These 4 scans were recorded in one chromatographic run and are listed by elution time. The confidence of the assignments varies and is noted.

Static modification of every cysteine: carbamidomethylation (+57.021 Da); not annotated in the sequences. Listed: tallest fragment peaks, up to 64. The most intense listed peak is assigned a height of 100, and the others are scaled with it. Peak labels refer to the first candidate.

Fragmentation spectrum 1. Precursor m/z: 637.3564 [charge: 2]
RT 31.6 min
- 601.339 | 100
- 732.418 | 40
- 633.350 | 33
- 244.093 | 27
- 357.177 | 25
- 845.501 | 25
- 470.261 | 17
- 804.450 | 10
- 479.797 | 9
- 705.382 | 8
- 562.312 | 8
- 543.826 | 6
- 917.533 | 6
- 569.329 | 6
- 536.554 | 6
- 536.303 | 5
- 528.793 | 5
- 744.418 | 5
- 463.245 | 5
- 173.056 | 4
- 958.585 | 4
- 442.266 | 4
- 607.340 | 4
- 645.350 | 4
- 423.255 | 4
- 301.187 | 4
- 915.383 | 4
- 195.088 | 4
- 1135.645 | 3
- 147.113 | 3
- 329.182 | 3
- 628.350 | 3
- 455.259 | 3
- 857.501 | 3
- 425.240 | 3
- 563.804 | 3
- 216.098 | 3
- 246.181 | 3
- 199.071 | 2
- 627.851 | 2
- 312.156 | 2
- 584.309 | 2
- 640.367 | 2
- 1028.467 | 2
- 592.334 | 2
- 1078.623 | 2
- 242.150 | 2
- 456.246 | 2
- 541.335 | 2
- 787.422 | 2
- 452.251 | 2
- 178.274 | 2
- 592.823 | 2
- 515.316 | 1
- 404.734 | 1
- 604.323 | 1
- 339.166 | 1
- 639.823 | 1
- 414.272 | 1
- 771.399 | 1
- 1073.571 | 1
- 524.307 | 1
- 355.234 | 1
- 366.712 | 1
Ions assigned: nothing assigned
ID: no confident match

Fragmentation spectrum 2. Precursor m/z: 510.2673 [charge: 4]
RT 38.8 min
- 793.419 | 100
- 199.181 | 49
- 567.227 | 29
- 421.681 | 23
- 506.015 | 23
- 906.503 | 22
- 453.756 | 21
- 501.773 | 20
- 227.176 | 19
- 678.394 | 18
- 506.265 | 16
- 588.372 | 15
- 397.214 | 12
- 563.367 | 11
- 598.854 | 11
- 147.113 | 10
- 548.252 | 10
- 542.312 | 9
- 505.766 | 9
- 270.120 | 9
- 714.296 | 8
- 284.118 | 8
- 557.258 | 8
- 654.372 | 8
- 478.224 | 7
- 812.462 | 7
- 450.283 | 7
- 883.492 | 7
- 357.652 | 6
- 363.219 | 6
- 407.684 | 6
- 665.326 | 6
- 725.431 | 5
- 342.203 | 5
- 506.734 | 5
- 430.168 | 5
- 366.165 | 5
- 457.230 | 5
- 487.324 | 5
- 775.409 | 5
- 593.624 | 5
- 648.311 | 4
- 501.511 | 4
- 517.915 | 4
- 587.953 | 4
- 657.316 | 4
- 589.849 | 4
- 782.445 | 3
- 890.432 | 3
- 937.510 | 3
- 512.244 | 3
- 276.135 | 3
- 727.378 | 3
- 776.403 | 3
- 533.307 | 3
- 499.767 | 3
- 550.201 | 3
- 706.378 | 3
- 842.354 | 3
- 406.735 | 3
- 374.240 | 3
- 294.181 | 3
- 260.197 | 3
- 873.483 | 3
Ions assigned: b4 at 567.227; b6 2+ at 421.681; prec-NH3 4+ at 506.015; prec-NH3 4+ isotope at 506.265; y5 at 588.372; y11 2+ at 598.854; y1 at 147.113; b9-H2O 2+ at 548.252; y10 2+ at 542.312; prec-H2O 4+ at 505.766; b5 at 714.296; b4 2+ at 284.118; b9 2+ at 557.258; y12-NH3 2+ at 654.372; b7 2+ at 478.224; y7 at 812.462; b5 2+ at 357.652; y6 2+ at 363.219; y6 at 725.431; b8 2+ at 506.734; b3 at 430.168; y4 at 487.324; b15 3+ at 593.624; b11-H2O 2+ at 648.311; b13 3+ at 517.915; b11 2+ at 657.316; y11-H2O 2+ at 589.849; internal-FQ at 276.135; y10-H2O 2+ at 533.307; b4-NH3 at 550.201; b6 at 842.354; y7 2+ at 406.735; y3 at 374.240; y2 at 260.197
ID: [Carbamyl]-DRDHFQLGTLSHTLNIK, 75%

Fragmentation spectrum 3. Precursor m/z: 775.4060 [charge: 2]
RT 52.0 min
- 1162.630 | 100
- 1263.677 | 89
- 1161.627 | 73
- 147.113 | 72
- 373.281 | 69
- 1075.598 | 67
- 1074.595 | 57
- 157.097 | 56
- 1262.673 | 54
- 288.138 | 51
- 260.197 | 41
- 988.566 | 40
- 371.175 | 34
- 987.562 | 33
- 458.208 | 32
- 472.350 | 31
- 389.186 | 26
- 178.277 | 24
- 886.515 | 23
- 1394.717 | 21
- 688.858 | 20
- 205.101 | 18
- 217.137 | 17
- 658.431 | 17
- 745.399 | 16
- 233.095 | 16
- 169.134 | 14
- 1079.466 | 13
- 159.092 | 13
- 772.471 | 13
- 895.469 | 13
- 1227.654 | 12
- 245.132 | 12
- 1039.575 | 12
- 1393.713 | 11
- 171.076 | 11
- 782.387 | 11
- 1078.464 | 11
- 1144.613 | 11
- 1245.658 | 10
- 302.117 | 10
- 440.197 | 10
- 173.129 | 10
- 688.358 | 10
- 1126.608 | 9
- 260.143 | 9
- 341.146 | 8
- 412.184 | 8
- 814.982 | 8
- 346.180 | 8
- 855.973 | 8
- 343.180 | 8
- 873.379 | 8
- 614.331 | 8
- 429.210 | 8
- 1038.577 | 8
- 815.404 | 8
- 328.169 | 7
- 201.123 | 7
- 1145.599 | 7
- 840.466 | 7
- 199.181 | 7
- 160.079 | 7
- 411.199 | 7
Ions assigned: y10 isotope at 1162.630; y10 at 1161.627; y1 at 147.113; y3 at 373.281; y9 isotope at 1075.598; y9 at 1074.595; b1 at 157.097; y11 at 1262.673; b2 at 288.138; y2 at 260.197; y8 isotope at 988.566; b3-H2O at 371.175; y8 at 987.562; b4-H2O at 458.208; y4 at 472.350; b3 at 389.186; y7 at 886.515; internal-MT-CO at 205.101; y5 at 658.431; internal-MT at 233.095; b9 isotope at 1079.466; immonium W at 159.092; y6 at 772.471; y12 at 1393.713; b9 at 1078.464; y11-NH3 at 1245.658; y12-H2O 2+ at 688.358; a2 at 260.143
ID: [Carbamyl]-LMTSSTNNWVLIK, 85%

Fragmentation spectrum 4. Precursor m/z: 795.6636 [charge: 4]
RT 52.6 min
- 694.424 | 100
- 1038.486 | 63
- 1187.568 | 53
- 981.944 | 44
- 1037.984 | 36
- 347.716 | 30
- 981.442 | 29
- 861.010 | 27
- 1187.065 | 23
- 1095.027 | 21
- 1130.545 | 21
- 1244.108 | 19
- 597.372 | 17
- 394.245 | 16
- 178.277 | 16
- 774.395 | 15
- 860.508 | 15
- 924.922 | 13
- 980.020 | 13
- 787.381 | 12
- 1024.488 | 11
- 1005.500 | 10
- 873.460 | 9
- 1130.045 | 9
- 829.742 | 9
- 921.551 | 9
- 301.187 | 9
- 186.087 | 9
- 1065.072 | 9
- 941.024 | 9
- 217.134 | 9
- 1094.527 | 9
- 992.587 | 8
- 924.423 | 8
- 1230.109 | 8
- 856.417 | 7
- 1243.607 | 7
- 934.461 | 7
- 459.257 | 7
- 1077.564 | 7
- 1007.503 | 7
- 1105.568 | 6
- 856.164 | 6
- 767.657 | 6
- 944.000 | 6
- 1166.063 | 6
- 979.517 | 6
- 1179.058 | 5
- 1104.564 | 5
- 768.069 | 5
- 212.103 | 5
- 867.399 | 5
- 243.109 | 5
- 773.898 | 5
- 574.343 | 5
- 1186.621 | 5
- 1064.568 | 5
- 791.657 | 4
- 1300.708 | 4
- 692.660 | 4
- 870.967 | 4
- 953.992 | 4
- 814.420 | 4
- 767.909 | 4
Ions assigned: y7 at 694.424; b18 2+ isotope at 1038.486; b21 2+ isotope at 1187.568; b17 2+ isotope at 981.944; b18 2+ at 1037.984; y7 2+ at 347.716; b17 2+ at 981.442; b21 2+ at 1187.065; b19 2+ isotope at 1095.027; b20 2+ isotope at 1130.545; b22 2+ isotope at 1244.108; y6 at 597.372; internal-PPAK at 394.245; b16 2+ isotope at 924.922; b20 2+ at 1130.045; y9 at 921.551; y3 at 301.187; b19 2+ at 1094.527; y10 at 992.587; b16 2+ at 924.423; b22 2+ at 1243.607; b2-H2O at 212.103
ID: [Carbamyl]-SVMSGDQLREDRMALDNLLANLPPAKPGK, 30%

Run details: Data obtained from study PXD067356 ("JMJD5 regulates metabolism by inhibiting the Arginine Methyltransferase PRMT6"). Species in the dataset: Homo sapiens and Mus musculus. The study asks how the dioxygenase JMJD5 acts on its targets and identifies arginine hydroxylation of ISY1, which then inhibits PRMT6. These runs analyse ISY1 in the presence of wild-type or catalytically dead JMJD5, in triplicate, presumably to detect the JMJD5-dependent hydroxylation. Sample conditions: genotype: JMJD5 catalytically dead mutant. The peptides come from proteins digested with trypsin. Mass spectrometer: Orbitrap Fusion Lumos. Fragmentation method: HCD.